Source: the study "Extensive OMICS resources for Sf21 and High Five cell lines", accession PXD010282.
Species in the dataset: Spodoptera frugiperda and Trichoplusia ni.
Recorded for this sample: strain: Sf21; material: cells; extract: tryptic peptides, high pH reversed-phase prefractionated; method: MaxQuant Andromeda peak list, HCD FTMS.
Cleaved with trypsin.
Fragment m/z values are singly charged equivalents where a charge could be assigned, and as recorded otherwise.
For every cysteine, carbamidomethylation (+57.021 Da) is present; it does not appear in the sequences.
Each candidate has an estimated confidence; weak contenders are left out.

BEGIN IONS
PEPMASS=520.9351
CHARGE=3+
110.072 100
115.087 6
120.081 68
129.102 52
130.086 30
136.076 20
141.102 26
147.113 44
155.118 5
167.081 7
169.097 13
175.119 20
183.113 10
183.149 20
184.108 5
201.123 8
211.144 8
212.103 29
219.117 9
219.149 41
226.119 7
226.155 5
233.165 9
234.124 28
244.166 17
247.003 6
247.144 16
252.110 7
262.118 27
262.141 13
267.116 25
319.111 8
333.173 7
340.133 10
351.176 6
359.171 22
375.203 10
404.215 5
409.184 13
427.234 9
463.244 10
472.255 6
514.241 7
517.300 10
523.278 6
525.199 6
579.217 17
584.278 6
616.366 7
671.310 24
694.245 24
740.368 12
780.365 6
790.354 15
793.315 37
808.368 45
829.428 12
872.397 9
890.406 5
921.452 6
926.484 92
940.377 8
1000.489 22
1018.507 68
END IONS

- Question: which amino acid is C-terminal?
  Lysine (K)

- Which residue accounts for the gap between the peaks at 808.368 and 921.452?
  The match is leucine or isoleucine (L/I): gap 113.084, residue mass 113.084.

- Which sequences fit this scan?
  APNFIPIHSANHDK
Confidence: confident
Other candidates: none

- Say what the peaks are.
  147.113  y1 +K
262.141  y2 +D
584.278  y5 +ANH
671.310  y6 +S
808.368  y7 +H
921.452  y8 +I
1018.507  y9 +P
169.097  b2 +AP
129.102  y1-18
130.086  y1-17
790.354  y7-18
1000.489  y9-18
141.102  a2
359.171  int(PNF)
375.203  int(NFI)
472.255  int(PNFI)
110.072  Imm-H
120.081  Imm-F